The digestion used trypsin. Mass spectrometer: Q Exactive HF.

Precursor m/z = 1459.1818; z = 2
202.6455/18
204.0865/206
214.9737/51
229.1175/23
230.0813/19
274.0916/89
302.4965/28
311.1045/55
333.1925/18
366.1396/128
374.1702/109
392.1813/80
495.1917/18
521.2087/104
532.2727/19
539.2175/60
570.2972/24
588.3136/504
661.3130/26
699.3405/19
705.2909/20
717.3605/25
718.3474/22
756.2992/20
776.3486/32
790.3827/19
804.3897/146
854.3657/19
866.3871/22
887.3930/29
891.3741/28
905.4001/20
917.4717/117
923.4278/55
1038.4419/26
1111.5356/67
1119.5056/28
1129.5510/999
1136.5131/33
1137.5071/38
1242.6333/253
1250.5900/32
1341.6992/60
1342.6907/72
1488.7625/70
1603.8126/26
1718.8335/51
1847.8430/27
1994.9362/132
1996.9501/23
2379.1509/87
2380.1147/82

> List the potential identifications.
EVYM[+15.9949]PSSIFQ[+0.9840]DDFVIPDISEPGTWK
ID confidence: 0.98
Alternative assignments: n/a

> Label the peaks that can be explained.
y2+ at 333.1925, y5+ at 588.3136, y6+ at 717.3605, y7+ at 804.3897, y8+ at 917.4717, y10+ at 1129.5510, y11+ at 1242.6333, y12+ at 1341.6992, y13+ at 1488.7625, y14+ at 1603.8126, y15+ at 1718.8335, y16+ at 1847.8430, y17+ at 1994.9362, y21+ at 2379.1509, b2+ at 229.1175, b3+ at 392.1813, b4+ at 539.2175, b8+ at 923.4278, y5-H2O+ at 570.2972, y6-H2O+ at 699.3405, y10-H2O+ at 1111.5356, b3-H2O+ at 374.1702, b4-H2O+ at 521.2087, b6-H2O+ at 705.2909, b8-H2O+ at 905.4001, internal YM[+15.9949] at 311.1045, internal YM[+15.9949]PS at 495.1917, internal PSSIF at 532.2727

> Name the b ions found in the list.
b2, b3, b4 and b8.